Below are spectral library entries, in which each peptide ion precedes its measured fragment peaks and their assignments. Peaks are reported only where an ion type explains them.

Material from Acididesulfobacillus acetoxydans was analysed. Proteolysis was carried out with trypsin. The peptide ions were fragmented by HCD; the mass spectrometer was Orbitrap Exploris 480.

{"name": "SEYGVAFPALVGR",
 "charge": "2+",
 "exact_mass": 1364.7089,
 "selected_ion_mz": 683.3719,
 "peak_list": {"102.056": [124, "Imm-E"],"120.082": [206, "Imm-F"],"136.077": [549, "Imm-Y"],"175.120": [270, "y1"],"189.089": [191, "a2"],"217.082": [350, "b2"],"232.142": [95, "y2"],"419.160": [115, "b4-H2O"],"437.170": [150, "b4"],"612.390": [662, "y6"],"759.458": [488, "y7"],"830.494": [1000, "y8"],"929.553": [149, "y9"],"986.576": [414, "y10"],"1149.663": [98, "y11"]}}
Confidence in the match: fairly high

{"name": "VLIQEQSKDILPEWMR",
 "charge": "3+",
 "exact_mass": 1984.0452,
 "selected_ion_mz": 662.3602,
 "peak_list": {"102.056": [34, "Imm-E"],"175.120": [50, "y1"],"185.166": [379, "a2"],"199.110": [25, "int PE-CO"],"213.161": [286, "b2"],"227.106": [25, "int PE"],"242.152": [65, "int IQ"],"258.111": [30, "int QE"],"306.165": [27, "y2"],"359.673": [229, "y5 2+"],"492.242": [121, "y3"],"521.285": [107, "b9 2+"],"621.285": [76, "y4"],"701.868": [25, "y11 2+"],"711.409": [25, "b6"],"718.338": [1000, "y5"],"757.375": [68, "y12-H2O 2+"],"766.387": [77, "y12 2+"],"821.412": [87, "y13-H2O 2+"],"821.907": [182, "y13-NH3 2+"],"830.415": [173, "y13 2+"],"831.420": [224, "y6"],"886.960": [400, "y14 2+"],"943.500": [146, "y15 2+"],"1041.562": [226, "b9"],"1059.532": [137, "y8"],"1154.653": [126, "b10"],"1187.635": [46, "y9"],"1274.662": [56, "y10"]}}
Confidence in the match: high